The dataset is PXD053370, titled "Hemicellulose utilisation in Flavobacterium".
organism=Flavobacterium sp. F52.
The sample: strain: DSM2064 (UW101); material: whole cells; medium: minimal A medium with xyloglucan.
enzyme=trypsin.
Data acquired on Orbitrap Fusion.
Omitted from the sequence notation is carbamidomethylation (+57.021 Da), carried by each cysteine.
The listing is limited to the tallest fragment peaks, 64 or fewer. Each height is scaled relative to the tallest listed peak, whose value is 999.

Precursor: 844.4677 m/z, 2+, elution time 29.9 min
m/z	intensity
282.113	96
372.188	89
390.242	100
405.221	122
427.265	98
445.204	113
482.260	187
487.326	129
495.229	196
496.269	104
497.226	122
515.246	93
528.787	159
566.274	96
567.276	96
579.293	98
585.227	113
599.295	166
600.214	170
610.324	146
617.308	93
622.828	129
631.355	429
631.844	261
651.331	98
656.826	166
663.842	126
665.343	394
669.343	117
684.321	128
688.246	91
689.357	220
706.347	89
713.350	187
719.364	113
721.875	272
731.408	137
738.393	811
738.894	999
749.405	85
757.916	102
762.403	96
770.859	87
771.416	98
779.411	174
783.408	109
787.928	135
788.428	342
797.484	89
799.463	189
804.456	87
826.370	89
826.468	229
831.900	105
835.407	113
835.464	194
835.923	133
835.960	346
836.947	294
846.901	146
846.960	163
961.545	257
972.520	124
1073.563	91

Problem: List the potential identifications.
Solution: LVVDGDKVNNFQIVK
Match confidence: very high

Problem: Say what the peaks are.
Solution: 405.221 b8-NH3^2 | 487.326 y4 | 599.295 b6 | 622.828 y11-NH3^2 | 631.355 y11^2 | 656.826 b12-NH3^2 | 665.343 b12^2 | 721.875 b13^2 | 731.408 y6-NH3 | 738.393 y13^2 | 738.894 y13^2+i | 762.403 b14-H2O^2 | 771.416 b14^2 | 779.411 y14-NH3^2 | 787.928 y14^2 | 826.468 b8 | 835.464 parent-H2O^2 | 835.960 parent-NH3^2 | 961.545 y8

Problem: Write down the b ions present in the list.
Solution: b6, b8, b12, b13 and b14.